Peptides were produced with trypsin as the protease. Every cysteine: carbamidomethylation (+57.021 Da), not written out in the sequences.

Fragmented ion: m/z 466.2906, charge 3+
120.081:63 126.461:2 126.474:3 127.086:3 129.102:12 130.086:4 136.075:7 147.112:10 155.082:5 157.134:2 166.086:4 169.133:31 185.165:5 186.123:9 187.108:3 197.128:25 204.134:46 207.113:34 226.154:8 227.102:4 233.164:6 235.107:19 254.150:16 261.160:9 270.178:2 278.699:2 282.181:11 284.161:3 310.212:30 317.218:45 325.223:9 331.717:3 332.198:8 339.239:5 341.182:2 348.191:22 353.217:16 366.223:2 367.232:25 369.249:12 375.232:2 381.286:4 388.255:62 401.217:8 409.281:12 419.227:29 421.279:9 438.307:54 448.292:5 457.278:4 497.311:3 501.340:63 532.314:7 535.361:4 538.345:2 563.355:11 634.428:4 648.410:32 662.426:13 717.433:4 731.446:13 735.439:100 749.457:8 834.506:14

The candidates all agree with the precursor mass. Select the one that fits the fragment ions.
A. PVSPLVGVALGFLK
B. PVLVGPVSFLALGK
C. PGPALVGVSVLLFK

Choice B, PVLVGPVSFLALGK. The number of matched b and y ions is 6 for A, 14 for B and 4 for C.

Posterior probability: 0.99
Assigned peaks: 147.11 -> y1+, 204.13 -> y2+, 317.22 -> y3+, 388.26 -> y4+, 501.34 -> y5+, 648.41 -> y6+, 735.44 -> y7+, 834.51 -> y8+, 197.13 -> b2+, 310.21 -> b3+, 409.28 -> b4+, 563.36 -> b6+, 662.43 -> b7+, 749.46 -> b8+, 129.10 -> y1-H2O+, 130.09 -> y1-NH3+, 186.12 -> y2-H2O+, 187.11 -> y2-NH3+, 717.43 -> y7-H2O+, 457.28 -> y9-H2O++, 448.29 -> b5-H2O+, 731.45 -> b8-H2O+, 169.13 -> a2+, 381.29 -> a4+, 535.36 -> a6+, 634.43 -> a7+, 127.09 -> internal-GP-CO, 155.08 -> internal-GP, 207.11 -> internal-SF-CO, 233.16 -> internal-FL-CO, 235.11 -> internal-SF, 254.15 -> internal-VGP, 261.16 -> internal-FL, 284.16 -> internal-PVS, 332.20 -> internal-FLA, 341.18 -> internal-GPVS, 348.19 -> internal-SFL, 353.22 -> internal-VGPV, 367.23 -> internal-LVGP, 369.25 -> internal-VLVG, 419.23 -> internal-SFLA, 120.08 -> Imm-F